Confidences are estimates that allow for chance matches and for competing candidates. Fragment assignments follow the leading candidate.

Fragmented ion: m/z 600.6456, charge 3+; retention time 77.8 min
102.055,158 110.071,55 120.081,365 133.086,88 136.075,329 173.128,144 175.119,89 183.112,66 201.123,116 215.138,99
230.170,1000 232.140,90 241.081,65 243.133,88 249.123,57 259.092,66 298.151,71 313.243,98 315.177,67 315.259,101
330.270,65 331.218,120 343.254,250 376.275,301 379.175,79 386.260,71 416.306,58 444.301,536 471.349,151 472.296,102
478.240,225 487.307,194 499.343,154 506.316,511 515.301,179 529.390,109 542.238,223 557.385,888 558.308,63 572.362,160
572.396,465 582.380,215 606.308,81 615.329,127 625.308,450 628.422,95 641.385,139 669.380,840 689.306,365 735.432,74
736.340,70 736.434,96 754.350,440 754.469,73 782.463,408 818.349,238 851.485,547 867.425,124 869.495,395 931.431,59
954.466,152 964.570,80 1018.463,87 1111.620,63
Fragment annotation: 175.12 -> y1 +R, 232.14 -> y2 +G, 379.18 -> y3 +M[+15.9949], 542.24 -> y4 +Y, 689.31 -> y5 +F, 818.35 -> y6 +E, 931.43 -> y7 +L, 1018.46 -> y8 +S, 343.25 -> b1 +[+229.1629]-I, 506.32 -> b2 +Y, 669.38 -> b3 +Y, 782.46 -> b4 +L, 869.50 -> b5 +S, 1111.62 -> b7 +LE, 315.18 -> y3-CH4SO, 478.24 -> y4-CH4SO, 625.31 -> y5-CH4SO, 754.35 -> y6-CH4SO, 954.47 -> y8-CH4SO, 851.49 -> b5-H2O, 964.57 -> b6-H2O, 315.26 -> a1, 641.39 -> a3, 754.47 -> a4, 102.06 -> immonium E, 120.08 -> immonium F, 136.08 -> immonium Y, 230.17 -> cleaved tag
Likeliest peptide: [+229.1629]-IYYLSLEFYM[+15.9949]GR, probability 0.99
Modified residues: a TMT 6/10/11-plex tag on the N-terminus and oxidation on M10; Precursor mass error: -1.0 ppm; Intensity explained: 59%; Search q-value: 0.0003; Precursor neutral mass: 1798.915 Da; Order not fixed by the main ion series: none

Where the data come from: The sample material stems from Mus musculus. Experimental condition: strain: C57BL/6J; material: quadriceps muscle; extract: TiO2 phosphopeptide enrichment (acetyl-lysine flow-through); sex: female; mixed groups: young, aged, aged + Corylin, pooled reference. Proteins were cut into peptides with trypsin. MS used: Orbitrap Fusion Lumos.